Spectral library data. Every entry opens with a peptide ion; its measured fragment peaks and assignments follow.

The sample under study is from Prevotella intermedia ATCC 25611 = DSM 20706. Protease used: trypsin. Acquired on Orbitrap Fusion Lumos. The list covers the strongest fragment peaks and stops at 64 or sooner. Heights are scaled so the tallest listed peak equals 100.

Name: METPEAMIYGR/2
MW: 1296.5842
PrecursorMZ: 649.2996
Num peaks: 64
102.055 3 imm(E)
110.071 14
120.080 27
129.102 11
130.086 5
136.075 13 imm(Y)
147.113 10
159.092 3
171.113 5 internal TP-28
172.072 4
175.119 6 y1
178.248 6
181.097 4 internal TP-18
184.063 7
188.074 6
199.107 11 internal TP
213.087 6
216.098 5
227.103 8 internal PE
232.141 5 y2
233.095 30 a2
242.150 3
261.090 54 b2
289.082 3
298.140 9 internal PEA
310.140 4
319.140 8
330.168 11
362.138 13 b3
366.178 5
395.204 13 y3
434.225 4
442.240 6
468.734 39 y8^2
491.220 5
508.224 4
508.289 13 y4
510.252 9 y9-18^2
519.258 9 y9^2
521.211 4
522.729 5
532.250 8
550.263 6
578.306 4
597.204 5
606.245 3
622.258 8
635.313 7
639.329 16 y5
710.366 39 y6
758.396 23
768.329 4
769.313 8
822.393 19
839.408 23 y7
868.378 5
919.434 3 y8-17
935.434 4
936.461 100 y8
976.488 4
993.478 6
1037.509 23 y9
1054.529 5
1166.550 8 y10
Estimated confidence: very high, 99%

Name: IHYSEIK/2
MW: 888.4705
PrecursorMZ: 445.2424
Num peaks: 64
84.081 21 imm(K-17)
86.096 65 imm(L/I)
101.107 2 imm(K)
102.055 4 imm(E)
110.071 71 imm(H)
129.102 57 y1-18
130.086 47 y1-17
136.076 7 imm(Y)
138.066 4
147.113 77 y1
166.061 90
178.134 12
197.128 3
199.072 2 internal SE-18
206.129 2
207.161 3
215.139 2
217.082 6 internal SE
223.108 2 internal YS-28
223.156 34 a2
233.092 11 internal YS-18
234.124 46
242.186 9 y2-18
251.103 8 internal YS
251.150 100 b2
260.197 74 y2
273.135 16 internal HY-28
301.130 31 internal HY
330.166 4 internal SEI
340.141 3
362.135 33 internal YSE-18
370.152 3 internal HYS-18
371.229 9 y3-18
379.695 3 y6-18^2
380.146 32 internal YSE
382.685 2
388.162 5 internal HYS
388.701 97 y6^2
389.238 4 y3
393.662 4
394.157 2
414.214 20 b3
414.673 2
416.159 2
423.679 3
458.261 2 y4-18
465.235 7
467.226 2
476.272 30 y4
483.236 3 b4-18
489.210 4
493.230 6 internal YSEI
499.194 14
501.245 4 b4
517.205 45 internal HYSE
527.188 2
584.284 2
602.294 12 a5
612.278 12 b5-18
621.325 4 y5-18
630.288 27 b5
639.335 83 y5
648.301 3
776.394 15 y6
Estimated confidence: very high, 99%